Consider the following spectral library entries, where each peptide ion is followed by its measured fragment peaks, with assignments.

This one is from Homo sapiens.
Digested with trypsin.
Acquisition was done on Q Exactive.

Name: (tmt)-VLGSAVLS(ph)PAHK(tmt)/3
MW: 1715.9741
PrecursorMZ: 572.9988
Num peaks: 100
110.071 38 H immonium
112.050 4
115.086 2
120.080 3
134.993 2
136.061 1
136.075 2
139.086 2
141.101 4
153.102 1
156.077 2
159.076 1 int SA
167.081 16
173.149 6
175.119 3
176.159 4
181.096 2
185.092 2
186.153 6
188.159 4
195.076 3
198.087 2
209.102 3 int AH
222.156 2
229.166 3
230.170 100 cleaved tag
234.670 2
238.118 5
240.134 2
247.196 2
248.167 2
248.180 21
252.170 7
257.157 2
257.170 23 y2++
273.212 2
280.165 2
283.139 2
288.203 2
292.689 3 y3++
297.680 2
301.243 11 a1
306.155 2 int PAH
313.243 3
315.259 2
323.207 2
323.234 4
329.238 20 b1
330.269 1
332.209 1
341.217 2 y4++
343.253 2
345.234 3
359.215 3
375.271 2
375.726 3 y5-H3PO4++
376.275 51 y1
386.259 2
389.723 8
432.267 3 y6-H3PO4++
433.297 2
442.322 10 b2
447.313 2
473.327 3
482.302 2
495.325 2 y2-H2O
499.343 10 b3
504.328 2
513.334 26 y2
524.325 1
530.348 2
533.326 1
540.340 4 p-H3PO4+++
544.835 2
545.339 2
557.386 4
558.381 5 a4
568.365 9 b4-H2O
584.370 14 y3
586.374 31 b4
594.369 2
608.374 2
624.324 2
629.416 10 a5
631.373 1
639.399 7 b5-H2O
646.389 2
657.411 39 b5
681.425 5 y4
728.486 4 a6
731.450 1
732.947 3
733.439 2
750.445 3 y5-H3PO4
756.479 17 b6
778.440 3
863.533 3 y6-H3PO4
938.588 4 b8-H3PO4
1106.670 2 b10-H3PO4
1692.369 1
Match confidence: 99%

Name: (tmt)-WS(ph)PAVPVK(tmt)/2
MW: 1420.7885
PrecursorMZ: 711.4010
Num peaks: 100
110.071 5
112.050 2
115.086 2
120.080 3
132.055 2
136.075 3
141.102 4 int PA-CO
152.056 2
155.126 2
167.081 6
169.097 10 int PA
169.133 4 int VP-CO
173.149 19
175.119 5
176.159 7
185.091 2
186.123 1
186.152 9
188.159 5
195.076 2
195.112 2
197.128 2 int VP
221.092 2
222.157 2
229.166 2
229.185 2
230.170 91 cleaved tag
238.118 2
248.180 4
256.128 2
268.165 3 int PAV
326.181 4
331.253 2
343.209 2
356.213 4
365.219 2 int PAVP
376.251 2
376.275 42 y1
388.254 13 a1
415.267 2
416.248 17 b1
417.281 3
418.278 3
441.744 1
453.263 5
457.277 3
473.330 3
475.287 3
475.342 5 y2
485.270 48 b2-H3PO4
485.329 3
503.281 11
511.299 4
524.304 2
529.355 2
546.291 2
554.328 1
554.388 2 y3-H2O
572.396 100 y3
578.332 2
579.380 5
582.323 2 b3-H3PO4
588.354 3
595.377 3
597.883 6
602.329 2
617.325 2
623.366 2
625.365 3
643.373 2
653.359 11 b4-H3PO4
662.360 4
662.411 23 p-H3PO4++
671.368 7
671.418 22
671.466 9 y4
673.367 3
681.446 2
723.341 2 a4
724.432 10
742.444 6
742.503 2 y5
751.334 2 b4
752.427 10 b5-H3PO4
770.437 8
813.419 2
822.411 2 a5
839.551 20 y6
850.408 2 b5
891.553 1
908.467 3
908.571 2 y7-H3PO4
926.586 3
948.555 1 b7-H3PO4
966.561 2
1166.694 2
1168.705 4
1169.700 5
1186.710 2
1187.709 3
Match confidence: 99%

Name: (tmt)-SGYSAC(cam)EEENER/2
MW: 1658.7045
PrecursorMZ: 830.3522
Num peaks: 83
111.230 5
112.050 16
112.086 15 R-NH3 immonium
113.070 7
115.086 11
133.043 10 C(cam) immonium
136.061 24
136.075 13 Y immonium
141.066 7
144.099 6
155.669 5
157.108 6 y1-H2O
158.092 22 y1-NH3
173.149 8
175.118 83 y1
176.159 16
188.159 7
198.075 31
211.008 22
212.138 7
213.086 9
217.222 6
230.170 53 cleaved tag
232.139 7
244.166 6
255.144 36
269.123 8
272.171 17
288.201 8
289.206 13 a1
290.080 7
297.145 9
312.118 7
317.202 10 b1
318.123 7
338.181 17
374.222 7 b2
376.275 10
380.180 12
399.194 8
401.178 16 y3-NH3
418.203 10 y3
419.123 11 int C(cam)EE
431.281 6
433.296 19
442.482 6
509.291 19 a3
537.288 12 b3
547.246 14 y4
548.321 6
588.281 11
591.176 6
605.305 8
615.359 6
624.318 25 b4
653.829 8
662.343 24
667.360 9 a5
671.351 10
674.844 14
676.287 12 y5
683.353 14
689.329 11
692.364 12
695.357 15 b5
717.325 19
729.421 9
730.369 100
779.414 8
855.383 13 b6
906.073 6
910.865 6
956.427 11 a7
984.426 12 b7
1037.993 6
1113.464 7 b8
1123.431 10 y9
1131.162 7
1286.495 7 y10
1430.541 12
1481.195 8
1501.585 21
1708.508 8
Match confidence: 90%

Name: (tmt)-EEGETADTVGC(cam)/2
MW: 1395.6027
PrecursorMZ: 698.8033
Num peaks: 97
110.071 5
112.050 9
112.086 6
115.086 6
116.016 6
116.070 3
119.081 4
120.017 3
133.043 35 C(cam) immonium
136.061 17
136.075 6
141.065 6
145.060 5
152.056 18
153.065 5
158.092 9
158.370 3
159.076 7
162.021 19
169.809 3
175.118 28
178.052 7
179.048 45 y1
183.112 4
185.091 4
188.159 5
201.032 6
213.086 6
217.081 6
218.059 8 y2-H2O
230.170 46 cleaved tag
236.069 34 y2
241.081 5
258.667 3
259.091 4
266.149 3
270.107 6 int GET-H2O
273.053 9
288.119 3 int GET
301.096 8
312.049 4
319.107 3
328.095 7
329.091 4
331.217 7 a1
338.080 6
342.706 8
343.206 100
343.227 6
354.165 12
356.090 7
359.212 12 b1
367.191 3
370.510 3
373.072 4
373.118 5
374.099 12
374.261 4
376.274 40
379.180 4
402.253 7
407.728 19
421.726 6
425.111 11
425.203 5
447.312 33
458.309 5
460.259 5 a2
488.254 12 b2
489.240 5
503.301 6
531.294 9
545.274 10 b3
558.343 5
576.354 27
618.282 9
646.323 12 a4
674.318 45 b4
687.386 7
705.394 13
730.292 4
731.339 4
733.310 8
738.288 4
757.355 14 b5-H2O
772.262 4
775.364 21 b5
799.982 4
806.443 6
827.542 4
846.403 6 b6
863.464 13
961.427 53 b7
1018.457 5
1044.466 11 b8-H2O
1062.481 6 b8
1091.423 8
Match confidence: 90%

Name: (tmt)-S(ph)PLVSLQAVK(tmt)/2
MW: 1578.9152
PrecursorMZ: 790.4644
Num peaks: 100
110.071 7
120.080 5
136.075 3
155.125 4
167.081 3
169.096 2
173.149 28
175.118 3
176.159 18
183.149 5
186.152 13
188.159 6
196.107 3
211.143 8
214.097 10
221.092 2
222.156 3
224.101 6
230.169 100 cleaved tag
241.107 2
242.149 2
248.180 8
252.076 3
271.196 2
273.211 2
280.164 2
287.191 7
289.206 8
299.190 50
310.211 3 int PLV
317.201 13
329.180 2 int SLQ
337.185 5
343.253 4
369.172 7 a1
373.186 2
376.274 50 y1
397.167 27 b1
397.244 3 int PLVS
400.218 3 int SLQA
427.187 3
436.254 3
453.265 3
473.326 6
475.342 14 y2
480.311 4
481.334 3
499.287 3
499.342 4
505.274 4
507.315 3
509.327 4 b3-H3PO4
523.286 3
527.335 6
546.379 20 y3
548.330 7
557.336 4
579.309 4 a3
580.400 4
594.347 5
598.410 3
607.305 4 b3
608.395 4 b4-H3PO4
626.405 7
638.386 2 int PLVSLQ
656.429 2 y4-H2O
657.410 6 y4-NH3
662.385 8
671.392 3
674.437 14 y4
678.376 2 a4
691.398 20
695.425 7 b5-H3PO4
700.454 3
706.370 5 b4
709.429 2
713.440 4
732.412 3
732.469 3
741.418 4
741.475 8 p-H3PO4++
750.420 2
750.479 24
775.393 3 b5-H2O
787.519 7 y5
808.506 3 b6-H3PO4
874.552 23 y6
936.569 3 b7-H3PO4
954.581 3
973.623 7 y7
1007.602 3 b8-H3PO4
1025.618 4
1124.685 2
1169.644 2
1183.757 15 y9
1296.791 2
1309.799 4
1327.824 3
1344.828 3
1345.828 4
Match confidence: 99%

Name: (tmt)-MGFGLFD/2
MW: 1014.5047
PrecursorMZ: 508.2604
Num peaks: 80
112.112 3
112.505 1
116.034 1 y1-H2O
119.085 1
120.081 100 F immonium
121.061 1
121.064 14
125.107 4
133.064 2
133.085 4
134.044 3 y1
134.076 2
137.602 1
158.001 1
165.090 4
173.149 2
177.143 1
178.102 2
182.117 1
186.153 2
188.159 1
196.133 2
202.109 1
207.185 1
217.143 1
219.174 3
225.052 1
229.166 1
230.158 1
230.170 25 cleaved tag
244.149 1
246.164 2
248.180 16
250.191 1
256.149 3
271.057 2
273.192 1
279.146 2
281.112 5 y2
284.144 3
285.147 4
312.105 1
326.064 1
327.147 1
328.078 14
330.116 3
332.234 2
333.215 4 a1
333.235 2
334.138 2
334.238 2
334.800 1
346.089 12
346.824 1
352.106 1
353.310 7
354.314 8
361.210 6 b1
375.172 1
376.275 1
410.728 1
418.231 13 b2
425.292 3
426.294 11
436.207 4
448.233 5
457.038 1
480.358 2
537.304 10 a3
565.300 18 b3
578.330 2
594.326 5 a4
622.321 45 b4
662.451 3
707.410 16 a5
735.408 4 b5
745.521 1
772.551 1
856.153 1
964.384 1
Match confidence: 95%